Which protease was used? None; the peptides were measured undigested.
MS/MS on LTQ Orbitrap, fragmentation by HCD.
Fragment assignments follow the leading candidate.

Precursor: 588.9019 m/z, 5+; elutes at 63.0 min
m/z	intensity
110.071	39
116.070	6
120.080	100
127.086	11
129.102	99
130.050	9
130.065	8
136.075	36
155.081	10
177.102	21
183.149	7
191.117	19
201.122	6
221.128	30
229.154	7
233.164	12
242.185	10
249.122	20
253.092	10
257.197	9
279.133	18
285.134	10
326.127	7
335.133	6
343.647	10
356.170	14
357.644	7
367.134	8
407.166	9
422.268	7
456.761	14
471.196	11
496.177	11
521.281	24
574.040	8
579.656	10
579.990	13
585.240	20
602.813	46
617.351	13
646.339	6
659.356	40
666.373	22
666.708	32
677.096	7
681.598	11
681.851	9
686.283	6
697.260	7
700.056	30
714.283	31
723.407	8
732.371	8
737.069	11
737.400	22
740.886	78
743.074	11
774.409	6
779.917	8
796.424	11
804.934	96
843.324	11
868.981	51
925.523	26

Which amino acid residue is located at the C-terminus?
Residue: tyrosine (Y).

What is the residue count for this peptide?
Number of residues: 23.

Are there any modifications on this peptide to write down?
No, there is none to report.

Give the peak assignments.
Imm-H (110.071); Imm-F (120.080); Imm-Y (136.075); a2 (191.117); int TF-CO (221.128); int LK (242.185); int TF (249.122); int HD (253.092); int KK (257.197); y2 (279.133); int FH (285.134); b3 (356.170); b6++ (357.644); int HDN (367.134); y7++ (456.761); b4 (471.196); int HDNE (496.177); y8++ (521.281); y13+++ (579.656); y13+++ isotope (579.990); b5 (585.240); y9++ (602.813); y14+++ (617.351); y10++ (659.356); y15+++ (666.373); y15+++ isotope (666.708); a6 (686.283); b6-NH3 (697.260); y16+++ (700.056); b6 (714.283); y11-NH3++ (732.371); y11++ (740.886); y17+++ (743.074); y12-NH3++ (796.424); y12++ (804.934); b7 (843.324); y13++ (868.981); y14++ (925.523)

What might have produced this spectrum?
AFHDNEETFLKKYLYEIARRHPY (prob. 0.99)

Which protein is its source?
Albumin (ALB, P02768), residues 150 to 172.

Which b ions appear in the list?
b3, b4, b5, b6 and b7.

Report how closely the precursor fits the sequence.
Compared with the calculated m/z (588.9016), the error amounts to +0.4 ppm.

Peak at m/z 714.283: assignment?
m/z 714.283 is identified as b6, representing the first 6 residues (AFHDNE), charge 1+.